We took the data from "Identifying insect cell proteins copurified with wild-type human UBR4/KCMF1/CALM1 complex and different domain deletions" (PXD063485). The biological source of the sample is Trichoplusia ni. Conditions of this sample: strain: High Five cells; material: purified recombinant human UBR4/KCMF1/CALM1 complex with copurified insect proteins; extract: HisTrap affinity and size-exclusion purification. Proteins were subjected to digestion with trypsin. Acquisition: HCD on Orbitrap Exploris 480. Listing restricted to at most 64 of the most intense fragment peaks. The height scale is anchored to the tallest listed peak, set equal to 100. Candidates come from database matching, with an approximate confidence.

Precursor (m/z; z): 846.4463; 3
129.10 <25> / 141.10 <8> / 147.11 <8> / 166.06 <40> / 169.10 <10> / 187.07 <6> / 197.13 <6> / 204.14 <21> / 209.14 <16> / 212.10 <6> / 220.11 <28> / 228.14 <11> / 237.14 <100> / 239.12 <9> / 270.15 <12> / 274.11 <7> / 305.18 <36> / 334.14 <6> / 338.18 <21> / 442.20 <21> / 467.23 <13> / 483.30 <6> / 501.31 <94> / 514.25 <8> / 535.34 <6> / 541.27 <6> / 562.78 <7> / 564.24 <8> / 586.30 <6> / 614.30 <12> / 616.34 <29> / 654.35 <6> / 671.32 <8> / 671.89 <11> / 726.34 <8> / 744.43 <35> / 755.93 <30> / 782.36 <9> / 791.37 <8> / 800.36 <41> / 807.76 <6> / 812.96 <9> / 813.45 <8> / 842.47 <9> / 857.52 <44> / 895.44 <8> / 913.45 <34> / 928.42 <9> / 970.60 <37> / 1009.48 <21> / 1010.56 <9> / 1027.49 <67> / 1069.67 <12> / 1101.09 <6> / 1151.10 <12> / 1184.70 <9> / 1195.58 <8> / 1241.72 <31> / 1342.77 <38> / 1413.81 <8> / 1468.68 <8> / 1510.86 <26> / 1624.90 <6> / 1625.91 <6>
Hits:
#1 VHTEFGEINPATGDVIIKDPVTGK, 0.99
Mods: none
Elemental formula: C113H181N29O37
Protein match: Protein 4.1 homolog isoform X1 (LOC113494423, A0A7E5VJS5)
Protein positions: 1592-1615
Protein's organism: Trichoplusia ni
Measured neutral mass: 2536.317 Da
Stretches of unproven order: V1-H2, P20-V21
Explained peaks: 129.10 y1-H2O; 141.10 int. PA-CO; 147.11 y1; 169.10 int. PA; 187.07 int. GE; 197.13 int. PV; 204.14 y2; 209.14 a2; 212.10 int. NP; 228.14 int. IN; 237.14 b2; 239.12 int. HT; 270.15 int. PAT; 274.11 int. TGD; 305.18 y3; 334.14 int. EFG; 338.18 b3; 442.20 int. PATGD; 467.23 b4; 483.30 y5-H2O; 501.31 y5; 514.25 b9 2+; 535.34 y10 2+; 541.27 int. PATGDV; 562.78 b10 2+; 586.30 a5; 614.30 b5; 616.34 y6; 671.32 b6; 671.89 y13 2+; 744.43 y7; 755.93 y15 2+; 782.36 b7-H2O; 800.36 b7; 812.96 y16 2+; 857.52 y8; 895.44 b8-H2O; 913.45 b8; 970.60 y9; 1009.48 b9-H2O; 1027.49 b9; 1069.67 y10; 1151.10 y22 2+; 1184.70 y11; 1195.58 b11; 1241.72 y12; 1342.77 y13; 1413.81 y14; 1468.68 b14; 1510.86 y15; 1624.90 y16; 1625.91 y16 iso1